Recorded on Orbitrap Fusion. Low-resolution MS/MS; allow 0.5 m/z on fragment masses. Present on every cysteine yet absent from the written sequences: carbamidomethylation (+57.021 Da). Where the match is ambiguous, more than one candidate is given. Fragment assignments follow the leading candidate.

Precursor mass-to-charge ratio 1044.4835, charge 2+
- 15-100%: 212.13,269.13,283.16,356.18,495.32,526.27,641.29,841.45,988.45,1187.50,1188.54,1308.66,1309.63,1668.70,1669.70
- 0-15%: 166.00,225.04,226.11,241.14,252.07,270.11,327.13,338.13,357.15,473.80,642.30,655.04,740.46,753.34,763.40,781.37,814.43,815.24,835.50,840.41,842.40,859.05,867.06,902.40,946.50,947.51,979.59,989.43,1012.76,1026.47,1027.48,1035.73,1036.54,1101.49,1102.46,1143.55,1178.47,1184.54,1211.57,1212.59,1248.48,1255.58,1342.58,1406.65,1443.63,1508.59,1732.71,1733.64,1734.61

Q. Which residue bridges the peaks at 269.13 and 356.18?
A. Subtraction gives 87.05, which matches the residue mass of serine (S) (87.03).

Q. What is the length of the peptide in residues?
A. 19 residues in total.

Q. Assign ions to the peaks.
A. y2 (212.13); a2 (241.14); b2-NH3 (252.07); b2 (269.13); y3 (283.16); b3-H2O (338.13); b3 (356.18); b3 M+1 (357.15); y5 (526.27); y6 (641.29); y6 M+1 (642.30); y7 (740.46); b8 (840.41); y8 (841.45); y8 M+1 (842.40); y16 2+ (867.06); y9 (988.45); y9 M+1 (989.43); precursor-H2O 2+ (1035.73); y10 (1101.49); y10 M+1 (1102.46); y11 (1248.48); y13 (1406.65); y16 (1732.71); y16 M+1 (1733.64)

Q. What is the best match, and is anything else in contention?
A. MHSPQTSAM(ox)LFTVDNEAGK(+8)
Conf.: 0.99

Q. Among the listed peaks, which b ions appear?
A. b2, b3 and b8.

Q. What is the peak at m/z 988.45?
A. m/z 988.45, ion y9, the last 9 residues (FTVDNEAGK), charge 1+.

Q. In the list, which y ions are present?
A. y2, y3, y5, y6, y7, y8, y9, y10, y11, y13 and y16.